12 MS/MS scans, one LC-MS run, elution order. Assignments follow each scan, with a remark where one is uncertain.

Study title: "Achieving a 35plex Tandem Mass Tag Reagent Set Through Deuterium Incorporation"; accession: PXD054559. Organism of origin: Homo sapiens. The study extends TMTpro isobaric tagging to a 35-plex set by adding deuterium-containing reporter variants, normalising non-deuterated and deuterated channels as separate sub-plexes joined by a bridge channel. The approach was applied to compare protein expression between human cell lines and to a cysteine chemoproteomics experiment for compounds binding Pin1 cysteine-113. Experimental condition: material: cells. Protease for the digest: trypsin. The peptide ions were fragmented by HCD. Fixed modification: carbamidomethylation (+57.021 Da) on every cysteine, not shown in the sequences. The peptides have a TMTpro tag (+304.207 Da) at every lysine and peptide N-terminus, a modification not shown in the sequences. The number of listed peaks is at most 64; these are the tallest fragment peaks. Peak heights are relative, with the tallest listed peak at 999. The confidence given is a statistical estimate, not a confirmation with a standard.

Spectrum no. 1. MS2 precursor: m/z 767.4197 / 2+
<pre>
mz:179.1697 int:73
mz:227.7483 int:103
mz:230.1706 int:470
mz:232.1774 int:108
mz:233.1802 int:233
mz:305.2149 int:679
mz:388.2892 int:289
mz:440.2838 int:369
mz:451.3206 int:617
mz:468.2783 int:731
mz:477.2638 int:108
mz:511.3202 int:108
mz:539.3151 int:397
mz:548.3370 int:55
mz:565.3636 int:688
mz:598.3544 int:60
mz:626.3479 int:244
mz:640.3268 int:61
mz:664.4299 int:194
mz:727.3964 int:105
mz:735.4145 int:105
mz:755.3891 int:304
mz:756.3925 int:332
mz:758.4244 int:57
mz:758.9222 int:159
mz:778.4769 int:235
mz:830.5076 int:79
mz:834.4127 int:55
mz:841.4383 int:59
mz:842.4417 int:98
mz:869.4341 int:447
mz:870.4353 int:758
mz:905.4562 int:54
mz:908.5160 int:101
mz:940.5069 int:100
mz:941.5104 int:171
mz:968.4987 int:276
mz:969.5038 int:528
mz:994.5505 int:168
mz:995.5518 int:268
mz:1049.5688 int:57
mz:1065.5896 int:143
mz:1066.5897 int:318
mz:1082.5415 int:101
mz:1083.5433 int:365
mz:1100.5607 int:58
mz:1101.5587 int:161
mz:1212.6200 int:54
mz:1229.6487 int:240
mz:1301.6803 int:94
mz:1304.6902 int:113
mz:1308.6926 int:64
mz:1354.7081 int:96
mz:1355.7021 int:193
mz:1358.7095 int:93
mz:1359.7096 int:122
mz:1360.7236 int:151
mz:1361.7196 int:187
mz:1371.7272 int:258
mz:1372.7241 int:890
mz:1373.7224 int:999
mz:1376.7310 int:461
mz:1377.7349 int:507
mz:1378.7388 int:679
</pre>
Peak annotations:
870.44,b5 M+1
468.28,b1
565.36,y2
305.21,intact tag
451.32,y1
969.50,b6 M+1
869.43,b5
539.32,b2
440.28,a1
1083.54,b7 M+1
756.39,b4 M+1
1066.59,y7 M+1
755.39,b4
968.50,b6
995.55,y6 M+1
626.35,b3
778.48,y4
664.43,y3
941.51,a6 M+1
994.55,y6
758.92,prec-NH3++ M+1
1065.59,y7
511.32,a2
727.40,a4
1082.54,b7
940.51,a6
842.44,a5 M+1
598.35,a3
841.44,a5
758.42,prec-NH3++
548.34,y2-NH3
Candidate: YASENVNK selected as M+1
Probability correct: 90%
Theoretical neutral mass: 1531.8492 Da

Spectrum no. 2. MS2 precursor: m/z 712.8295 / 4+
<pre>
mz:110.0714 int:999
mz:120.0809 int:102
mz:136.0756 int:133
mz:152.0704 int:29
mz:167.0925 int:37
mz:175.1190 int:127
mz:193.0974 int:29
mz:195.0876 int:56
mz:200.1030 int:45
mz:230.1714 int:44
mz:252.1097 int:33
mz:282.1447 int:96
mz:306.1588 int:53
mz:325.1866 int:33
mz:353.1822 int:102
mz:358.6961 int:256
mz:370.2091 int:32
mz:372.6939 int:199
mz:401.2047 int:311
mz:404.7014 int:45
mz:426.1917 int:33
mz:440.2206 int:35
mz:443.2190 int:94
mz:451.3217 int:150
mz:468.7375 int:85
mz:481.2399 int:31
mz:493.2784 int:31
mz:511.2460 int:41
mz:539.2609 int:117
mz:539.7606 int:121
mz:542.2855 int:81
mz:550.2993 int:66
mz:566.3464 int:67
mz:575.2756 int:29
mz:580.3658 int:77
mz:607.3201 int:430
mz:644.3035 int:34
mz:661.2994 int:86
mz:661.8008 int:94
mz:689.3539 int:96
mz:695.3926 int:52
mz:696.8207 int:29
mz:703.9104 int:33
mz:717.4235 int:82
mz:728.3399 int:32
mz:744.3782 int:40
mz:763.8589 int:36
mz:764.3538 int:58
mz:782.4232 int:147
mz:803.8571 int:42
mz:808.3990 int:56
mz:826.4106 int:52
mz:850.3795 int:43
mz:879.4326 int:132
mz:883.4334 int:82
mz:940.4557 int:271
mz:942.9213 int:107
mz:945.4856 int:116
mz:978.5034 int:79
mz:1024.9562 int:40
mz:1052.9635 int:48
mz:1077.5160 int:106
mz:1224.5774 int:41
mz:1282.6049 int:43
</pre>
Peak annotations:
110.07,H immonium
607.32,b4
401.20,b6++
940.46,y8
372.69,b5++
136.08,Y immonium
175.12,y1
539.76,b9++
539.26,y9++
1077.52,y9
120.08,F immonium
689.35,y5
443.22,y3
661.80,b12++ M+1
661.30,b12++
883.43,y7
542.29,y4
550.30,b3
764.35,y14++ M+1
195.09,internal-GH
306.16,y2
826.41,y6
1224.58,y10
511.25,b8++
744.38,b5
167.09,internal-GH-CO
763.86,y14++
252.11,internal-GGH
426.19,y3-NH3
728.34,y13++
493.28,b2
696.82,b13++
575.28,b10++
Candidate: GMGGHGYGGAGDASSGFHGGHFVHMR selected as M+1
Probability correct: 99%
Theoretical neutral mass: 2846.2839 Da

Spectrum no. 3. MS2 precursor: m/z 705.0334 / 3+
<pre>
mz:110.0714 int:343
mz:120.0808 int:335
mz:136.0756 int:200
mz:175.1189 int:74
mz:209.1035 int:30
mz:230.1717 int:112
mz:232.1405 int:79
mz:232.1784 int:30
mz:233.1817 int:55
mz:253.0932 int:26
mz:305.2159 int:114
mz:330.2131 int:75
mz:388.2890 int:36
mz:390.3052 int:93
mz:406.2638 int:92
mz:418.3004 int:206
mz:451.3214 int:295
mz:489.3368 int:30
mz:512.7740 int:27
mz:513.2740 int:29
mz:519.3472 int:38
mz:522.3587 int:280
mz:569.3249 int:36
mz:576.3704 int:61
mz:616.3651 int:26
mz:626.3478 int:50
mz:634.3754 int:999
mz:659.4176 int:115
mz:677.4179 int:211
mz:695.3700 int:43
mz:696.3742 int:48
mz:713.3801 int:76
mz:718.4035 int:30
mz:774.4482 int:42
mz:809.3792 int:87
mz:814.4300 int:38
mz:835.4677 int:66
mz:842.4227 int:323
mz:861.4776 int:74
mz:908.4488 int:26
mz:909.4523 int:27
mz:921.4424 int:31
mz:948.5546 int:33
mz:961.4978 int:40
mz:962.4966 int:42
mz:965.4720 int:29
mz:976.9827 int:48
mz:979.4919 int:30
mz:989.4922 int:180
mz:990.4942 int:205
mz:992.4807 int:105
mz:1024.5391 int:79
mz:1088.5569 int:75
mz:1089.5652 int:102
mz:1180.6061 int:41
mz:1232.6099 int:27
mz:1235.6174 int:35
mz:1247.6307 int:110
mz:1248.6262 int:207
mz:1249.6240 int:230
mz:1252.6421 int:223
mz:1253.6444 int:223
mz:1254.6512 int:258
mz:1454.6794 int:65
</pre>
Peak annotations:
110.07,H immonium
120.08,F immonium
842.42,b5
451.32,y1
522.36,y2
1254.65,y8-NH3 M+1
1253.64,y8-NH3
990.49,b6 M+1
136.08,Y immonium
989.49,b6
659.42,y3
305.22,intact tag
1089.57,b7 M+1
406.26,b1
1024.54,y6
713.38,b4
1088.56,b7
330.21,y3++
861.48,y5
626.35,b3
696.37,b4-H2O M+1
695.37,b4-H2O
962.50,a6 M+1
774.45,y4
961.50,a6
814.43,a5
569.32,b2
209.10,internal-HA
513.27,y6++ M+1
512.77,y6++
253.09,internal-DH
Candidate: TYGSEFVYSDHAK selected as M+1
Probability correct: 99%
Theoretical neutral mass: 2111.0821 Da

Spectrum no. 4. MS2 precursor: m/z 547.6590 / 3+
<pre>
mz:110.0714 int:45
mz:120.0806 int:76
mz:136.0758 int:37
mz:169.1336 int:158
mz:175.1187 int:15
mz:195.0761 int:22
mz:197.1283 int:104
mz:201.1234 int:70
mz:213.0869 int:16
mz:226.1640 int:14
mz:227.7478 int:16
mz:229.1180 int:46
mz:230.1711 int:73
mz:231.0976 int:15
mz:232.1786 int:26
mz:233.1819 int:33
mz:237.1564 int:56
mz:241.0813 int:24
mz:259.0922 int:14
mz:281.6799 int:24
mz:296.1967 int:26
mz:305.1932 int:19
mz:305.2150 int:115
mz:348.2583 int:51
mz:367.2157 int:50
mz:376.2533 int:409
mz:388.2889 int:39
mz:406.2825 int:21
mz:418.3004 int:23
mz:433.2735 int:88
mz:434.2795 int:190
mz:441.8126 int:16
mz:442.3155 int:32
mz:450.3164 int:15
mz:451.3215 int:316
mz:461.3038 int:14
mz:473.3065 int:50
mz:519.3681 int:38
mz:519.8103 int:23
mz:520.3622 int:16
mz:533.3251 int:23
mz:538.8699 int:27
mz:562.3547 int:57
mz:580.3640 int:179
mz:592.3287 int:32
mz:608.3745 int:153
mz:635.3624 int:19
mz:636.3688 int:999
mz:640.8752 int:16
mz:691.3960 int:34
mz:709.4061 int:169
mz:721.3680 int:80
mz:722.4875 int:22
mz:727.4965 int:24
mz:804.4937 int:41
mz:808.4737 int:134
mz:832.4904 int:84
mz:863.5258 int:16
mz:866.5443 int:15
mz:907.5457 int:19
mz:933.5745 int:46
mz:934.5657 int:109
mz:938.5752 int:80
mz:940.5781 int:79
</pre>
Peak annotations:
636.37,b3
376.25,b1
451.32,y1
580.36,y2
709.41,y3
169.13,internal-PV-CO
608.37,a3
808.47,y4
305.22,intact tag
197.13,internal-PV
832.49,b5
201.12,internal-VE-CO
562.35,y2-H2O
348.26,a1
473.31,b2
229.12,internal-VE
804.49,a5
136.08,Y immonium
691.40,y3-H2O
296.20,internal-PVV
281.68,y2-H2O++
241.08,internal-EE-H2O
907.55,y5
231.10,internal-EE-CO
259.09,internal-EE
226.16,y1++
Candidate: APYPVVEEK selected as M+1
Probability correct: 99%
Theoretical neutral mass: 1638.9478 Da

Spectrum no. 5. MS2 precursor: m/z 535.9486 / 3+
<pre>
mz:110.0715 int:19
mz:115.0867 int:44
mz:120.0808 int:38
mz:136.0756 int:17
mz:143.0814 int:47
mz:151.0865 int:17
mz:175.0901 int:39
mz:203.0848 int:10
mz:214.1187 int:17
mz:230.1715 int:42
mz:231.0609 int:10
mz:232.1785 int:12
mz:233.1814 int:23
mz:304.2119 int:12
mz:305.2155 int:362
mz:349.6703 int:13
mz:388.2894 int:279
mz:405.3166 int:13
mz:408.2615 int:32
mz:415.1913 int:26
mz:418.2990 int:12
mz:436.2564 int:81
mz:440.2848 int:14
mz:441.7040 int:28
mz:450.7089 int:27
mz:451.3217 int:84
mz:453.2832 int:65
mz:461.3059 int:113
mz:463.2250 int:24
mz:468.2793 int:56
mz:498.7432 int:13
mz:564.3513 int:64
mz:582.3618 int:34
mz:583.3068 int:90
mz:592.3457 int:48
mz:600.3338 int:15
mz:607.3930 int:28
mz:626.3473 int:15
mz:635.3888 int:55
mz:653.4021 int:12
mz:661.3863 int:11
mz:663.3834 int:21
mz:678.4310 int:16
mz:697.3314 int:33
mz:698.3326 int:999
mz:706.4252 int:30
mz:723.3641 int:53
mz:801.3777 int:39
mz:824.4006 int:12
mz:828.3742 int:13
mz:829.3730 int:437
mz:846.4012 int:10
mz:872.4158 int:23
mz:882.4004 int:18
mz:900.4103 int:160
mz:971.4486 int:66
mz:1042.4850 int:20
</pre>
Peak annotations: none made
Candidate: not identified

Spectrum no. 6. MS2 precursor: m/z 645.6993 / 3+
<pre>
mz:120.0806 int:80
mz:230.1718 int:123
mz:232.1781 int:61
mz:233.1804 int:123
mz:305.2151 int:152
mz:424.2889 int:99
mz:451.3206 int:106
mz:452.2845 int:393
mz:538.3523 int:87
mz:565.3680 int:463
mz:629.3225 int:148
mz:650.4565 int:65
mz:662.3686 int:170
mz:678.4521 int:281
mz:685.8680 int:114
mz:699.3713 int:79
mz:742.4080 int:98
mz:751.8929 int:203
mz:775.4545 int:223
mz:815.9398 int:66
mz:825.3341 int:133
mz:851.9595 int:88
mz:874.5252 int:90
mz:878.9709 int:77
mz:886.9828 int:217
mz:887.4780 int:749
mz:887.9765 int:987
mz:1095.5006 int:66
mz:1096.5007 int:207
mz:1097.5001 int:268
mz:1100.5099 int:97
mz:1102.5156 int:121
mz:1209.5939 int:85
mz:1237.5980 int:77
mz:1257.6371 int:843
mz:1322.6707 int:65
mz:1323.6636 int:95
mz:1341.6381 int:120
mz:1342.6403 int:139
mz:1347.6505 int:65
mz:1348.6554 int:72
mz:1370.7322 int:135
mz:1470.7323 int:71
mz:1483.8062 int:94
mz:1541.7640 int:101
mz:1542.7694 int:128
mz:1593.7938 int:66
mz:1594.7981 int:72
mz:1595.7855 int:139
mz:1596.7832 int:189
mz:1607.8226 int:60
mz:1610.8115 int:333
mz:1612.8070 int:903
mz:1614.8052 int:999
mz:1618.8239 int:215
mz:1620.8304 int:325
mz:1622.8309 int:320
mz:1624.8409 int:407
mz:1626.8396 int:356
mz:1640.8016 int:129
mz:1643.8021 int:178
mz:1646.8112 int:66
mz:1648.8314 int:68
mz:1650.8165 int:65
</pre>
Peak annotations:
1257.64,y9
565.37,b2
452.28,b1
678.45,b3
305.22,intact tag
629.32,y9++
1370.73,y10
685.87,y10++
451.32,y1
424.29,a1
742.41,y11++
1483.81,y11
538.35,y2
120.08,F immonium
650.46,a3
Candidate: FLIPNASQAESK with a sodium ion in place of a proton (+21.982 Da) (unlocalised)
Probability correct: 35%
Alternatives: something unlisted 65%

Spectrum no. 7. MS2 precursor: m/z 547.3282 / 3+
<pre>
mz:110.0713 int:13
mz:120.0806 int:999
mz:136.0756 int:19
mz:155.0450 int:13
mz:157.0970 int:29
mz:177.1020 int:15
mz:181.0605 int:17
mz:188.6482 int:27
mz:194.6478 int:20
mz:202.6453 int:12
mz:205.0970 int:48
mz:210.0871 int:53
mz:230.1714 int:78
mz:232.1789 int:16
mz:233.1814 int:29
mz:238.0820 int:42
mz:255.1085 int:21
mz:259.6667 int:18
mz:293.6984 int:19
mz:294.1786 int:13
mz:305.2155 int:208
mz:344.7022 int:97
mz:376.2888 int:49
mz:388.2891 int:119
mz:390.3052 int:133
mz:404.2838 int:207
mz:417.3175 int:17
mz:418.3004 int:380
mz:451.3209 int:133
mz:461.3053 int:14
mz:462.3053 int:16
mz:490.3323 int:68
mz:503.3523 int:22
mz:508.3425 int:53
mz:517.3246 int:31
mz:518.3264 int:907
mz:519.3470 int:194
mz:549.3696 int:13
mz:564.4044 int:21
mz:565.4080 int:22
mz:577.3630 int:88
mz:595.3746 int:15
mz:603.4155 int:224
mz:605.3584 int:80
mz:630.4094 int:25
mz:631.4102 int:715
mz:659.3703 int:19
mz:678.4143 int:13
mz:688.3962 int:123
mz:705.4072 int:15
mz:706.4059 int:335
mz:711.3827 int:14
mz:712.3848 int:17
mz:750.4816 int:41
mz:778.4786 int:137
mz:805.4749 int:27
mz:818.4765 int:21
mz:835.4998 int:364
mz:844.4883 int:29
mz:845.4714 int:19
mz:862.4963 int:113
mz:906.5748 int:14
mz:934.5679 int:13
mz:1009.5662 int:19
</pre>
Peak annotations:
120.08,F immonium
518.33,b2
631.41,b3
835.50,b5
706.41,y4
603.42,a3
305.22,intact tag
404.28,b1
778.48,b4
451.32,y1
688.40,y4-H2O
862.50,y6
344.70,y4-H2O++
577.36,y3-H2O
490.33,a2
508.34,y2
376.29,a1
205.10,internal-FG
750.48,a4
844.49,y6-H2O
157.10,internal-GV
805.47,y5
818.48,b5-NH3
845.47,y6-NH3
1009.57,y7
177.10,internal-FG-CO
595.37,y3
906.57,a6
934.57,b6
Candidate: VNIFGVE(-18.01)SGK
Probability correct: 65%
Alternatives: VNIFGVES(-18.01)GK 25%
Too few site-determining ions to place the modification firmly.

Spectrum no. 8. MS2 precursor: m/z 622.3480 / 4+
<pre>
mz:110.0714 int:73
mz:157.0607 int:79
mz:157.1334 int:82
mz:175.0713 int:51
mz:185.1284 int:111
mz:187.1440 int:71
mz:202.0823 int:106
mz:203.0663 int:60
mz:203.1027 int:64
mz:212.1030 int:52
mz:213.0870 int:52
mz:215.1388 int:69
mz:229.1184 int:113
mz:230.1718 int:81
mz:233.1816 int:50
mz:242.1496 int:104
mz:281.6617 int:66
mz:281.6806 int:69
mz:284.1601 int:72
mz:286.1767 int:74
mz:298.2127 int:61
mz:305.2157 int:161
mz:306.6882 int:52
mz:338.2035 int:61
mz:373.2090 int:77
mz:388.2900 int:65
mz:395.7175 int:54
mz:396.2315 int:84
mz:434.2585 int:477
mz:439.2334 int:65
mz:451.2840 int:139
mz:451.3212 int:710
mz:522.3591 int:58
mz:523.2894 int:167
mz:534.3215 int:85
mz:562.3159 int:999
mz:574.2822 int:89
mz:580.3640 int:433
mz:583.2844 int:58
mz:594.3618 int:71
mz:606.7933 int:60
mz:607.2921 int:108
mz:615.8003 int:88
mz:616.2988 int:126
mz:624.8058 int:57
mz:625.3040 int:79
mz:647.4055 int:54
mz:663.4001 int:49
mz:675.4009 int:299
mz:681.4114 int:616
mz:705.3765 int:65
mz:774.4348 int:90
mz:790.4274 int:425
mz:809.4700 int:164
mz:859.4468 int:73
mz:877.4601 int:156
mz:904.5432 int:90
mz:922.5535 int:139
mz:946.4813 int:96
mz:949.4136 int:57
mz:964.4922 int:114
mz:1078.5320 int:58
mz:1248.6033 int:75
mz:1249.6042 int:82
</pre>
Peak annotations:
562.32,b2
451.32,y1
681.41,y3
434.26,b1
580.36,y2
790.43,b4
675.40,b3
809.47,y4
305.22,intact tag
877.46,b5
922.55,y5
964.49,b6
229.12,internal-LD
185.13,internal-IA
202.08,internal-SN
242.15,internal-QL
946.48,b6-H2O
904.54,y5-H2O
534.32,a2
396.23,y4-H2O++
1249.60,b9-H2O M+1
157.13,internal-IA-CO
157.06,internal-SS-H2O
373.21,internal-STIA
1248.60,b9-H2O
286.18,internal-TIA
859.45,b5-H2O
187.14,internal-TI-CO
215.14,internal-TI
281.68,y2-H2O++
298.21,internal-IAI
203.07,internal-DS
1078.53,b7
647.41,a3
175.07,internal-SS
663.40,y3-H2O
Candidate: EQLDSSNSTIAILQTEK selected as M+1
Probability correct: 99%
Theoretical neutral mass: 2484.3568 Da

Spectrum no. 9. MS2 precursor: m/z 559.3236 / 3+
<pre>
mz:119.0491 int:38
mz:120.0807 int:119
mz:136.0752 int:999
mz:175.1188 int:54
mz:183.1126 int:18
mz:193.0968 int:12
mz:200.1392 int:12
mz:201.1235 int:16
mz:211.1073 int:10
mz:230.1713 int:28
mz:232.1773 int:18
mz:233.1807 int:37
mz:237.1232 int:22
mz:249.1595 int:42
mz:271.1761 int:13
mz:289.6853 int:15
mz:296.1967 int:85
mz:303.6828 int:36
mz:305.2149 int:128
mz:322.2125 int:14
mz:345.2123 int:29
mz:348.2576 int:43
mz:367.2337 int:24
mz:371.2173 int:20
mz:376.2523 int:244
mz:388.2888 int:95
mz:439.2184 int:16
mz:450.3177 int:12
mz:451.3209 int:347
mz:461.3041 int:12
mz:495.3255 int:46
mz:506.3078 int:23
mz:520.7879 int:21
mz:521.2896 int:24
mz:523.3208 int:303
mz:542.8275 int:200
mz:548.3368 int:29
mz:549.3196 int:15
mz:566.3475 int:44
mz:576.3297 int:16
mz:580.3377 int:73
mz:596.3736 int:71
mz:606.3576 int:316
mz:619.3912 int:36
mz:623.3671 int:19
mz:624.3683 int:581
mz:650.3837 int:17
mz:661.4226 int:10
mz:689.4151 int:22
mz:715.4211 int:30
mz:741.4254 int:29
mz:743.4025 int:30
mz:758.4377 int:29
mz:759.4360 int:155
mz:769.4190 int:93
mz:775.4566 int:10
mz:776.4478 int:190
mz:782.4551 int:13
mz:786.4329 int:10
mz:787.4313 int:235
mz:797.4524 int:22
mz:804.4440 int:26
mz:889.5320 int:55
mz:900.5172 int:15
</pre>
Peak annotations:
136.08,Y immonium
624.37,b3
451.32,y1
606.36,b3-H2O
523.32,b2
376.25,b1
787.43,b4
776.45,y4
759.44,a4
305.21,intact tag
120.08,F immonium
769.42,b4-H2O
596.37,a3
889.53,y5
495.33,a2
566.35,y2
348.26,a1
548.34,y2-H2O
758.44,y4-H2O
183.11,internal-IN(-17.03)-CO
439.22,internal-IN(-17.03)LD
549.32,y2-NH3
900.52,b5
211.11,internal-IN(-17.03)
661.42,y3-H2O
Candidate: AFTYIN(-17.03)LDK
Probability correct: 75%
Alternatives: something unlisted 25%

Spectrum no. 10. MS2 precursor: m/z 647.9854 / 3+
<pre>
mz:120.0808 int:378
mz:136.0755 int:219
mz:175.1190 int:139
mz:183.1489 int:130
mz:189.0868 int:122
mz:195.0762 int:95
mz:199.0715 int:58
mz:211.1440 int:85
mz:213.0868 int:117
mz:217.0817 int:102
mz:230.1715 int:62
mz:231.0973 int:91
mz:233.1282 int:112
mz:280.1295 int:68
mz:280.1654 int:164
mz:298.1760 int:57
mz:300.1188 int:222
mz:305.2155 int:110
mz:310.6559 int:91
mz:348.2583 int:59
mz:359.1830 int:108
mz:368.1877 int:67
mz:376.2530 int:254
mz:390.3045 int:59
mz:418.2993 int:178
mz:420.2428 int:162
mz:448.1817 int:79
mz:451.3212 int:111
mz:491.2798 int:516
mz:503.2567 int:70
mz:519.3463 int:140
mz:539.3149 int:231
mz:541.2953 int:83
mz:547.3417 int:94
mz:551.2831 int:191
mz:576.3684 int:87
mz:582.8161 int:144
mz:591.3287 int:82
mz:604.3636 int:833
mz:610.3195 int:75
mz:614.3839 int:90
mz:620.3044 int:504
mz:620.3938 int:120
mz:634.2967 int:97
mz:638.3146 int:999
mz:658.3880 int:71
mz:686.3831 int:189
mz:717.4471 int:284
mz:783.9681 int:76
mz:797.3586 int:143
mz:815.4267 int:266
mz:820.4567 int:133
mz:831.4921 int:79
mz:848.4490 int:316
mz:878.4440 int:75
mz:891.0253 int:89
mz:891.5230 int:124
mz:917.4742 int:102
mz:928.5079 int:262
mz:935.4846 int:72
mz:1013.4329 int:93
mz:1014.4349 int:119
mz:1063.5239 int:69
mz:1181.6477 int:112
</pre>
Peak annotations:
120.08,F immonium
815.43,b4
928.51,b5
376.25,b1
539.31,b2
136.08,Y immonium
686.38,b3
797.36,y6
175.12,y1
1014.43,y8 M+1
305.22,intact tag
634.30,y5
1013.43,y8
658.39,a3
503.26,y4
348.26,a1
Candidate: AYFELSEYMQAER selected as M+1
Probability correct: 99%
Theoretical neutral mass: 1939.9311 Da

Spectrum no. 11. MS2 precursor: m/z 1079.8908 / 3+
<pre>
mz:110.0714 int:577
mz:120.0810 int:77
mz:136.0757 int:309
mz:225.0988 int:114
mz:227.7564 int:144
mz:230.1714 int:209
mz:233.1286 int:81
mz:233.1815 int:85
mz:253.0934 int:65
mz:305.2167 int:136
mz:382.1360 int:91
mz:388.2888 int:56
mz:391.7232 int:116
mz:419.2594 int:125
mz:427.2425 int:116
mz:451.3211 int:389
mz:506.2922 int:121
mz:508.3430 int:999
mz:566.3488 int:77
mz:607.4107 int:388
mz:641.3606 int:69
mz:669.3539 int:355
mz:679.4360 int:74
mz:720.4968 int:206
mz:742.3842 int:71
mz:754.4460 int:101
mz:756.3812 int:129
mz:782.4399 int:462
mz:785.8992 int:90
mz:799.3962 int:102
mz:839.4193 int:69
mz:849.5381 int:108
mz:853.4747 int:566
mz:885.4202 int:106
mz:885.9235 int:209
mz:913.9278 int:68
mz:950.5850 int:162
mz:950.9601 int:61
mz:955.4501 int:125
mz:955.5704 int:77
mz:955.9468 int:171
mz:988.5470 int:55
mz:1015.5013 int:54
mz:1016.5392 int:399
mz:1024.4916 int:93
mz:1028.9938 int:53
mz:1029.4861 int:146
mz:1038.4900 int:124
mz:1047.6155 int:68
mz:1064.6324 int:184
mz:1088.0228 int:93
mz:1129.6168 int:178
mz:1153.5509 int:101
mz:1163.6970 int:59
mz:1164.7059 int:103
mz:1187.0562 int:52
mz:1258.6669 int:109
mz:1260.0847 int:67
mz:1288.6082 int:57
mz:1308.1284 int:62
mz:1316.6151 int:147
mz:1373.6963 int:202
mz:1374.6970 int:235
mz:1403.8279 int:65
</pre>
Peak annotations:
508.34,y2
110.07,H immonium
853.47,b5
782.44,b4
1016.54,b6
451.32,y1
607.41,y3
669.35,b3
136.08,Y immonium
1374.70,b9 M+1
885.92,b13++ M+1
720.50,y4
1373.70,b9
1064.63,y7
1129.62,b7
955.95,b15-NH3++
950.59,y6
305.22,intact tag
419.26,b1
955.45,b15-H2O++
506.29,b2
225.10,internal-HS
1258.67,b8
849.54,y5
885.42,b13++
799.40,b11++
754.45,a4
382.14,internal-EDH
120.08,F immonium
641.36,a3
913.93,b14++
253.09,internal-DH
1163.70,y8
988.55,a6
1028.99,b16-H2O++
Candidate: NSYIAYIEDHSGN(+0.98)GTFVNTELVGK
Probability correct: 90%
Theoretical neutral mass: 3236.6487 Da; Error: +0.6 ppm

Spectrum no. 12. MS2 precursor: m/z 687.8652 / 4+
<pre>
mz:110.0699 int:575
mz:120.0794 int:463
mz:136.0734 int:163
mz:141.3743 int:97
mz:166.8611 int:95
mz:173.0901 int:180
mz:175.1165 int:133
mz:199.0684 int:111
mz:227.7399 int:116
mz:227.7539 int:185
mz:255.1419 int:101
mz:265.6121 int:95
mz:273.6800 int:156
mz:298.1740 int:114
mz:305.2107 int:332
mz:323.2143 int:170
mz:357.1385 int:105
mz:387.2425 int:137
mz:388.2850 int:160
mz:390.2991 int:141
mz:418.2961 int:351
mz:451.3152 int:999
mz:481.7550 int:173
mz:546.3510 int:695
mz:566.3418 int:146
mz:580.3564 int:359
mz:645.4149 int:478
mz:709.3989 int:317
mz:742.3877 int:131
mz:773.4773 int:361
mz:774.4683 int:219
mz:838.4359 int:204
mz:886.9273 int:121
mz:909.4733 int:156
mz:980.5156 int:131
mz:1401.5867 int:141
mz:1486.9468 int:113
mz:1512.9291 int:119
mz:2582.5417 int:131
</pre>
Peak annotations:
451.32,y1
546.35,b2
645.41,b3
120.08,F immonium
773.48,b4
580.36,y2
418.30,b1
305.21,intact tag
709.40,y3
838.44,y4
173.09,internal-TA
481.76,y6-H2O++
909.47,y5
390.30,a1
980.52,y6
Candidate: IQVQSSEASFTLTAAAEEEK selected as M+1
Probability correct: 80%
Alternatives: IQVQ(+0.98)SSEASFTLTAAAEEEK 10%
The 1 Da shift has two readings: isotope or deamidation.